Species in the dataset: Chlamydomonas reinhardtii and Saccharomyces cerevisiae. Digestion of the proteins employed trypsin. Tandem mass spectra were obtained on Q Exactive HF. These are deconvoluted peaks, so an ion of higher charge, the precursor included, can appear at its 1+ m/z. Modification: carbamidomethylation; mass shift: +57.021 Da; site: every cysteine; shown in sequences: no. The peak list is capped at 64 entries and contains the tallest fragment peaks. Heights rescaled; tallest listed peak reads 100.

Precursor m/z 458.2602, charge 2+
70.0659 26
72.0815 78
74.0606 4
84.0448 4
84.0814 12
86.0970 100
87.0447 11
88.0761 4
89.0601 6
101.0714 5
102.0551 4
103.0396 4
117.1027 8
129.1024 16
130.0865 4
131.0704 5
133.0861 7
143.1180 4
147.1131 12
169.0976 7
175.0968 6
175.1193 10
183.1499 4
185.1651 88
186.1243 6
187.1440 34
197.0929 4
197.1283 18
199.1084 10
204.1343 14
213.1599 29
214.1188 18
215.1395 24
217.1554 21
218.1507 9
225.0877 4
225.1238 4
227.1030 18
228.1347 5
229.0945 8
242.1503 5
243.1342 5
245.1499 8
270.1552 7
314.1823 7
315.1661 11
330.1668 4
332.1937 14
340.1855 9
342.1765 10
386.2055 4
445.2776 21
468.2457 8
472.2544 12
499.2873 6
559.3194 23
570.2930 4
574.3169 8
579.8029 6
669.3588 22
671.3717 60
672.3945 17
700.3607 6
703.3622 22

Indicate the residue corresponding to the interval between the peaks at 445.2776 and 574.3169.
Peak-to-peak difference 129.0393; matches glutamate (E), residue mass 129.0426.

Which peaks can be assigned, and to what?
y1 (147.1131); y2 (204.1343); y3 (332.1937); y4 (445.2776); y5 (574.3169); y6 (703.3622); b2 (213.1599); y1-H2O (129.1024); y1-NH3 (130.0865); y2-H2O (186.1243); y3-H2O (314.1823); y3-NH3 (315.1661); a2 (185.1651); internal-LE-CO (215.1395); internal-LE-H2O (225.1238); internal-LQ (242.1503); internal-LE (243.1342); V immonium (72.0815); E-H2O immonium (84.0448); K-NH3 immonium (84.0814); L/I immonium (86.0970); Q immonium (101.0714); E immonium (102.0551)

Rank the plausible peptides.
VLEELQGK - high, 99%